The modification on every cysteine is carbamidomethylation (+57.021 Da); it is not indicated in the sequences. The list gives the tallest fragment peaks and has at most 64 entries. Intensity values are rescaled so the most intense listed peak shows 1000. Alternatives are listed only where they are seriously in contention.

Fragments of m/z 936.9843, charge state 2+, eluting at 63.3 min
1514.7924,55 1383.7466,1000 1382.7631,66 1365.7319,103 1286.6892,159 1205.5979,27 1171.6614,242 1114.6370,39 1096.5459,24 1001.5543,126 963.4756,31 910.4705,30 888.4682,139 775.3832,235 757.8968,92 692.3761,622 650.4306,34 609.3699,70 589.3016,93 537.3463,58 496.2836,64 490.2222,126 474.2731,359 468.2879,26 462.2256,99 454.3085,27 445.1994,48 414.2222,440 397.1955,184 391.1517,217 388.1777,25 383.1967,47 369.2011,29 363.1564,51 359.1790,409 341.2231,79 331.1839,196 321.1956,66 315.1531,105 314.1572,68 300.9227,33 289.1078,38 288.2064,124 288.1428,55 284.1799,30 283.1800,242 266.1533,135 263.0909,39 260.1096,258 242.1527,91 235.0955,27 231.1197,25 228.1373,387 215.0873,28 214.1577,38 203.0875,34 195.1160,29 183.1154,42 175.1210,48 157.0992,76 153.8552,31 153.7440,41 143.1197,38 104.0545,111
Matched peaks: 104.05 immonium M, 157.10 b2, 175.12 y1, 203.09 internal AM, 228.14 b3, 235.10 internal MM-CO, 260.11 internal GAM, 263.09 internal MM, 288.21 y2, 331.18 a4, 359.18 b4, 383.20 internal PN[Deamidated]GL, 391.15 internal GAMM, 462.23 a5, 474.27 y4, 490.22 b5, 496.28 internal PN[Deamidated]GLL, 589.30 y5, 609.37 internal PN[Deamidated]GLLI, 692.38 y12^2, 757.90 y13^2, 775.38 y6, 888.47 y7, 1001.55 y8, 1114.64 y9, 1171.66 y10, 1286.69 y11, 1365.73 y12-H2O, 1383.75 y12, 1514.79 y13
Best candidate: VGAMMPN[Deamidated]GLLIWDGELR
How sure: 98%
PTMs: deamidation on N7 | Calculated monoisotopic mass: 1871.9274 Da | Error: +14.2 ppm | Backbone bonds with an ion: 14 of 16 | Order taken from the database: V1-G2, G14-E15

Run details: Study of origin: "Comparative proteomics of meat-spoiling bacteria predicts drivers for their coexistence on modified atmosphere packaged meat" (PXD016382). Sample conditions: material: bacterial cells; medium: meat simulation medium; time: exponential growth phase. The peptides result from digestion with trypsin. Tandem mass spectra were obtained on Q Exactive HF-X by means of HCD fragmentation.